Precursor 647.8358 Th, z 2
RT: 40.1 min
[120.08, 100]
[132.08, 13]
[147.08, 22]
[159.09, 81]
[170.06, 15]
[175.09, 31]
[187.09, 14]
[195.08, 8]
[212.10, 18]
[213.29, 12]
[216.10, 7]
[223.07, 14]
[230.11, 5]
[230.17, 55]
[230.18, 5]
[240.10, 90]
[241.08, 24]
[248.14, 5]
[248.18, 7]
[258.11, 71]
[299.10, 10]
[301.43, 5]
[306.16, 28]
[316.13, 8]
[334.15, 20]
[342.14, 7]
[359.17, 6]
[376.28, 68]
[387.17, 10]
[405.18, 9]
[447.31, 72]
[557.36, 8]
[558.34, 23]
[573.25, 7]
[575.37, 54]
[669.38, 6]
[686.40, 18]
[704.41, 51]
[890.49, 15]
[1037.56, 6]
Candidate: EQFWEQAK(tmt)
Confidence: 0.99
Chemical formula: C57[13C]4H88N13[15N]O17
Error: +1.1 ppm
Intensity explained: 80%
Cleavages seen: 6 of 7
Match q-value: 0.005
From protein: Drebrin (Dbn1, Q9QXS6)
Location: 178-185
Order not shown by the fragments: E1-Q2
Ions assigned: 376.28 is y1 +K(tmt) | 447.31 is y2 +A | 575.37 is y3 +Q | 704.41 is y4 +E | 890.49 is y5 +W | 1037.56 is y6 +F | 258.11 is b2 +EQ | 405.18 is b3 +F | 557.36 is y3-H2O | 558.34 is y3-NH3 | 686.40 is y4-H2O | 240.10 is b2-H2O | 241.08 is b2-NH3 | 387.17 is b3-H2O | 573.25 is b4-H2O | 230.11 is a2 | 306.16 is internal-FW-CO | 316.13 is internal-WE | 334.15 is internal-FW | 120.08 is F immonium | 159.09 is W immonium | 230.17 is cleaved tag

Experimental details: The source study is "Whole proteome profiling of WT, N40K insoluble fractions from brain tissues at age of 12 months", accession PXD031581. The sample originates from Mus musculus. Conditions of this sample: run type: fraction series; material: hippocampus; time: 12 months of age; extract: RIPA-insoluble fraction (8 M urea, 2% SDS); tmt mix: wild type and N40K transgenic; fraction: 30. Cleaved with trypsin. Spectra were recorded on Q Exactive HF using HCD fragmentation.